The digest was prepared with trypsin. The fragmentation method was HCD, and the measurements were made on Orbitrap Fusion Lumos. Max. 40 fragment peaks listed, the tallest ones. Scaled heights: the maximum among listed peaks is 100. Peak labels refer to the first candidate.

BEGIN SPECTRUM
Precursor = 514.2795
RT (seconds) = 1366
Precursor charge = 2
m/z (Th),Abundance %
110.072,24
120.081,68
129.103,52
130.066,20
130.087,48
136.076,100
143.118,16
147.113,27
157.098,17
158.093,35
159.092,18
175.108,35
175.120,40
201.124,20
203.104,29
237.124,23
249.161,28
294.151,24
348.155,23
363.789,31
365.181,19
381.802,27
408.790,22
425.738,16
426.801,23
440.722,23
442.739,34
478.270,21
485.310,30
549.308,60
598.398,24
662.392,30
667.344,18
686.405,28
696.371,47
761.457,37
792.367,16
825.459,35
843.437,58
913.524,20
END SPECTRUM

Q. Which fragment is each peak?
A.
m/z 136.08: imm Y
m/z 549.31: y5
m/z 129.10: y1-H2O
m/z 130.09: y1-NH3
m/z 761.46: y7-CH4SO
m/z 175.11: a2
m/z 825.46: y7
m/z 662.39: y6
m/z 485.31: y5-CH4SO
m/z 203.10: b2
m/z 147.11: y1
m/z 294.15: y2
m/z 598.40: y6-CH4SO
m/z 348.16: b3-H2O
m/z 478.27: y4

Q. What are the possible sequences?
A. TTYIAALM(+15.99)K (0.99)

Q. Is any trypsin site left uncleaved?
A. It has none.

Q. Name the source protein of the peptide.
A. 25S rRNA (cytosine-C(5))-methyltransferase NOP2A (NOP2A, Q9FG73), residues 374 to 382; the same sequence is also encoded elsewhere (other genes: 2).

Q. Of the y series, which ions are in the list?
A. y1, y2, y4, y5, y6 and y7.

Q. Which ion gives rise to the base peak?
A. You are looking at imm Y at m/z 136.076, which corresponds to the immonium ion of tyrosine.